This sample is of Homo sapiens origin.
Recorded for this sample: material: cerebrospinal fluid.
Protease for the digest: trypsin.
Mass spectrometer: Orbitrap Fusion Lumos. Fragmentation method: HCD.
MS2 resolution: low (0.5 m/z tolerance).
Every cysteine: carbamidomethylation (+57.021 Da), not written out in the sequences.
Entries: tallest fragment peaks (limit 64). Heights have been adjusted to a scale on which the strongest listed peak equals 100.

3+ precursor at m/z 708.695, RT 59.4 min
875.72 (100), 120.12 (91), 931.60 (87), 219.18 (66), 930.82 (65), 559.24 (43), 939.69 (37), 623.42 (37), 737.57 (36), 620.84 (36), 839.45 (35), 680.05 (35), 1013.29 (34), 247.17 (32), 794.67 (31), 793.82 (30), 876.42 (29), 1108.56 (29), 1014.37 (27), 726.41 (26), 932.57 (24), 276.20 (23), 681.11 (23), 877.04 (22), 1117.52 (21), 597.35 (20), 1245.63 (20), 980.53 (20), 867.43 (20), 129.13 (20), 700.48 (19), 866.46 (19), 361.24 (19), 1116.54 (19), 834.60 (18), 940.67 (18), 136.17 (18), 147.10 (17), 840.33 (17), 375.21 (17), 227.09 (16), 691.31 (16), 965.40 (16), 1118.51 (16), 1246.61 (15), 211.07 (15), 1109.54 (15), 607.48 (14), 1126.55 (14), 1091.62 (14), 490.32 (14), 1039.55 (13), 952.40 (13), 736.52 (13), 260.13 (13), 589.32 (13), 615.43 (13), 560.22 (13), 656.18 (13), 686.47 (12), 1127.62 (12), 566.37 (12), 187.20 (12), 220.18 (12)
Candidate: VFQYIDLHQDEFVQ(deam)TLK (prob. 0.99)
Modified residues: deamidation on Q14 | Elemental formula: C99H146N22O30 | Theoretical neutral mass: 2123.0575 Da | Share of listed intensity explained: 47% | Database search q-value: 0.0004 | Protein match: Beta-Ala-His dipeptidase (CNDP1, Q96KN2) | Protein's organism: Homo sapiens | Neutral mass: 2123.063 Da | Residues whose order the peaks leave open: D10-E11
Fragment matches: 147.10 = y1 | 260.13 = y2 | 361.24 = y3 | 490.32 = y4 | 589.32 = y5 | 736.52 = y6 | 980.53 = y8 | 1108.56 = y9 | 1245.63 = y10 | 623.42 = y10++ | 680.05 = y11++ | 737.57 = y12++ | 793.82 = y13++ | 875.72 = y14++ | 939.69 = y15++ | 1013.29 = y16++ | 247.17 = b2 | 375.21 = b3 | 129.13 = y1-H2O | 1126.55 = b9-H2O | 219.18 = a2 | 120.12 = immonium F | 136.17 = immonium Y | 1109.54 = y9 13C | 1127.62 = b9-H2O 13C | 1246.61 = y10 13C